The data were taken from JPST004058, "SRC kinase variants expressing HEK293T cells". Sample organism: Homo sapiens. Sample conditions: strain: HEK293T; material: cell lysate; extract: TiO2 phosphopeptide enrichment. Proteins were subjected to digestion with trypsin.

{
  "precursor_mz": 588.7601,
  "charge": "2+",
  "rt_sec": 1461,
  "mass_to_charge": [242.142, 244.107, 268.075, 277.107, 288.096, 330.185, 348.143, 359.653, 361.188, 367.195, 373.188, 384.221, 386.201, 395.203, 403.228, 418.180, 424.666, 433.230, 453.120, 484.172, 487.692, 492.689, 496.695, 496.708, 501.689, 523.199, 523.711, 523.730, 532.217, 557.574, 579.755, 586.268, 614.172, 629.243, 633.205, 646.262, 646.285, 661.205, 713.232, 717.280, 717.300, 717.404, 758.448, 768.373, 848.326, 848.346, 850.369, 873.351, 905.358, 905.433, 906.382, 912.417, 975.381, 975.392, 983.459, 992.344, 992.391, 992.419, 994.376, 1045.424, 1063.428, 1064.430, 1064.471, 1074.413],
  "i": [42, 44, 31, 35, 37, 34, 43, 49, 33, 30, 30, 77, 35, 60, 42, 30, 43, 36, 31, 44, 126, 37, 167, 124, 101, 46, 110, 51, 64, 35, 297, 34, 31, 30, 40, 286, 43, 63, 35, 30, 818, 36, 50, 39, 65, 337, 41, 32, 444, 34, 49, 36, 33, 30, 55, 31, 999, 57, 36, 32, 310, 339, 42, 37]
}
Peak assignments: 403.23 [y3], 646.26 [y4], 717.30 [y5], 848.35 [y6], 424.67 [y6++], 905.36 [y7], 992.39 [y8], 496.70 [y8++], 1063.43 [y9], 532.22 [y9++], 873.35 [b8], 386.20 [y3-NH3], 629.24 [y4-NH3], 975.38 [y8-NH3], 487.69 [y8-H2O++], 1045.42 [y9-H2O], 523.71 [y9-NH3++], 579.76 [parent-H2O++], 1064.43 [y9 M+1]
Proposed peptide: IASGMAY[+79.9663]VER - 99%
Modified residues: phosphorylation on Y7; Elemental formula: C47H78N13O18PS; Calculated mass: 1175.5046 Da; Explained intensity: 70%; Backbone bonds with an ion: 8 of 9; Taxon: Homo sapiens; Neutral mass: 1175.506 Da; Termini: one end was not made by the enzyme; Order not shown by the fragments: E9-R10